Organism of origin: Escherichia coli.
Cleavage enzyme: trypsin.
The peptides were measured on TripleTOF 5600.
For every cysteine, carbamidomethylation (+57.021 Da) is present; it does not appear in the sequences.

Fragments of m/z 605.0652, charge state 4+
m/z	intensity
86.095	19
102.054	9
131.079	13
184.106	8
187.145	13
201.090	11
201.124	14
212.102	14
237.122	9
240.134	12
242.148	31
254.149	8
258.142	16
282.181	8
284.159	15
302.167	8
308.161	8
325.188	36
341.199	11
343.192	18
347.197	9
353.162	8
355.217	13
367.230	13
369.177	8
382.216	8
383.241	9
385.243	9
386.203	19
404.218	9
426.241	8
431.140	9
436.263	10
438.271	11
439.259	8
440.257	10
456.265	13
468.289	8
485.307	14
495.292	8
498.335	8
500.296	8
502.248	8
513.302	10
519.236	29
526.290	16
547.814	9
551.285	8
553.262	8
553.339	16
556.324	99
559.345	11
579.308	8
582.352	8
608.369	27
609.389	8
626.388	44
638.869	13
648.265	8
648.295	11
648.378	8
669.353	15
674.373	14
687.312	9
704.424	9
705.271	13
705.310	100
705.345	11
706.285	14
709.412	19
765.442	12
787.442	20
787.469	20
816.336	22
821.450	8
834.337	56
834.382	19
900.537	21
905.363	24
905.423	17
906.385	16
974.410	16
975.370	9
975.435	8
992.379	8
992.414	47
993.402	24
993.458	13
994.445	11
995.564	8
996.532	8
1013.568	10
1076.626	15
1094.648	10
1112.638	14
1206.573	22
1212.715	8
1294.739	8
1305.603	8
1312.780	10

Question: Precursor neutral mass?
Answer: 2416.232 Da, the result of (m/z minus 1.00728) times 4.

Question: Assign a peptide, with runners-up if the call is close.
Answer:
  LQTLGLTQGTVVTISAEGEDEQK - high

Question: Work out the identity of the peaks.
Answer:
| m/z | ion |
|---|---|
| 705.310 | y6 |
| 834.337 | y7 |
| 992.414 | y9 |
| 626.388 | b6 |
| 325.188 | b3-18 |
| 242.148 | b2 |
| 519.236 | y4 |
| 608.369 | b6-18 |
| 1206.573 | y11 |
| 816.336 | y7-18 |
| 86.095 | imm. L/I |
| 386.203 | y3-18 |
| 709.412 | b7-18 |
| 343.192 | b3 |
| 258.142 | y2-17 |
| 974.410 | y9-18 |
| 201.124 | internal TV |
| 1112.638 | b11 |
| 485.307 | a5 |
| 201.090 | internal AE |
| 438.271 | b4-18 |
| 648.295 | y5 |
| 1013.568 | b10 |
| 513.302 | b5 |
| 404.218 | y3 |
| 385.243 | internal TLGL |
| 431.140 | internal EGED |
| 495.292 | b5-18 |
| 553.262 | y10^2 |
| 995.564 | b10-18 |
| 1294.739 | b13-18 |
| 1305.603 | y12 |
| 353.162 | y6^2 |
| 996.532 | b10-17 |
| 439.259 | b4-17 |

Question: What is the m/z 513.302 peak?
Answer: m/z 513.302: b5, the first 5 residues (LQTLG), charge 1+.

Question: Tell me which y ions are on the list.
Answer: y3, y4, y5, y6, y7, y9, y10, y11 and y12.

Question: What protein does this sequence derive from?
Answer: Phosphocarrier protein HPr (ptsH, P0AA06), residues 50 to 72.